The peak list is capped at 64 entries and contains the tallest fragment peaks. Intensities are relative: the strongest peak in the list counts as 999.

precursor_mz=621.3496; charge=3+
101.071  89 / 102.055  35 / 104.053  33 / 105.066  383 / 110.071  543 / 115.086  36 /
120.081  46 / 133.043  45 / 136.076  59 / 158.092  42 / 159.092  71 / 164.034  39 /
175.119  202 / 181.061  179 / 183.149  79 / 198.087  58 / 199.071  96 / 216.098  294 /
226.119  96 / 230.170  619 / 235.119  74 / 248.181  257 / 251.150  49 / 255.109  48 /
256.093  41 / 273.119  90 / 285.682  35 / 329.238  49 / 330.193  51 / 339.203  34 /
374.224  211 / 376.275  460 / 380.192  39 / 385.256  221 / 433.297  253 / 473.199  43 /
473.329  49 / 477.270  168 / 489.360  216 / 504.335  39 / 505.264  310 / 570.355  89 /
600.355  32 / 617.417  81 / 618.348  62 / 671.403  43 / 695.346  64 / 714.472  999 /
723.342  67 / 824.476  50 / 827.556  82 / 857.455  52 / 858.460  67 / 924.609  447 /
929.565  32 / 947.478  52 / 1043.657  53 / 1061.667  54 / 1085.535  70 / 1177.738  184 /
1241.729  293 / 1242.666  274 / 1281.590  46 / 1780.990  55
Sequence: SQGSQAELHPLPQLK[TMT6plex] (secure)
Modified residues: a TMT 6/10/11-plex tag on K15
Elemental formula: C79[13C]4H137N22[15N]O25
Monoisotopic mass: 1861.0261 Da
Matched intensity: 48%
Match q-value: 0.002
Protein: Serine/threonine-protein phosphatase 2A 56 kDa regulatory subunit alpha isoform (PPP2R5A, Q15172)
Location: 46-60
Observed mass: 1861.027 Da
Ions assigned:
714.472	y4
230.170	cleaved tag
110.071	imm H
376.275	y1
924.609	y6
216.098	b2
489.360	y2
199.071	b2-NH3
273.119	b3
101.071	imm Q
827.556	y5
617.417	y3
198.087	b2-H2O
1061.667	y7
255.109	b3-H2O
256.093	b3-NH3
380.192	int ELH
102.055	imm E
339.203	int LPQ

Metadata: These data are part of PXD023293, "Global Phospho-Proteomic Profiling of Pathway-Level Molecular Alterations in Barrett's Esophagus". Sample origin: Homo sapiens. Experimental condition: material: esophageal biopsy; multiplexed: Barrett's esophagus, paired adjacent normal and non-Barrett's control biopsies. The peptides come from proteins digested with trypsin. The spectra were recorded on Q Exactive HF-X. Fragments with a clear isotope pattern were recalculated as singly charged ions.